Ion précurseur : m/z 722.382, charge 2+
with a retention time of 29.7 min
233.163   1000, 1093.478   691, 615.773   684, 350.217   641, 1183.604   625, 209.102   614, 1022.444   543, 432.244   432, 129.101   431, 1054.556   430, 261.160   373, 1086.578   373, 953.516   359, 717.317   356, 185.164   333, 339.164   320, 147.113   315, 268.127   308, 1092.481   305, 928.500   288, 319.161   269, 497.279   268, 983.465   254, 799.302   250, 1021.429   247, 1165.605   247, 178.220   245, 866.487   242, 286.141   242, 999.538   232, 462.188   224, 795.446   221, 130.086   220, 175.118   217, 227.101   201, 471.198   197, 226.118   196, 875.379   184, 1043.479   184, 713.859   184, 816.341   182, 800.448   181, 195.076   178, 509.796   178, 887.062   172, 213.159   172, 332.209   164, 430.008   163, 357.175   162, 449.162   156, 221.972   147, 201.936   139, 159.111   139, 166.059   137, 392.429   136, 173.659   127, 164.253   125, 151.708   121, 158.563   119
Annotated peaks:
mz,ion
147.113,y1+ +K
497.279,y4+ +HNV
795.446,y7+ +AVQ
866.487,y8+ +A
953.516,y9+ +S
1054.556,y10+ +T
1183.604,y11+ +E
261.160,b2+ +FI
129.101,y1-H2O+
130.086,y1-NH3+
1165.605,y11-H2O+
233.163,a2+
Assignment: FIETSAAVQHNVK (0.99)
Formula: C64H102N18O20
Matched intensity: 28%
Order taken from the database: F1-I2, A7-Q9, H10-V12

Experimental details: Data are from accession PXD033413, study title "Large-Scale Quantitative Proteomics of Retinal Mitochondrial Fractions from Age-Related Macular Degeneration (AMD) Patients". The sample was prepared from Homo sapiens. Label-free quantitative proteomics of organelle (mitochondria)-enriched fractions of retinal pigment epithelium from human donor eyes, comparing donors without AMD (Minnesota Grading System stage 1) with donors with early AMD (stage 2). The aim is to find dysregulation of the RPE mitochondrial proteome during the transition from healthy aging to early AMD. Sample details: material: retinal pigment epithelium, organelle-enriched fraction; clinical group: early AMD (Minnesota Grading System stage 2). The peptides result from digestion with trypsin. Instrument: Orbitrap Fusion Lumos.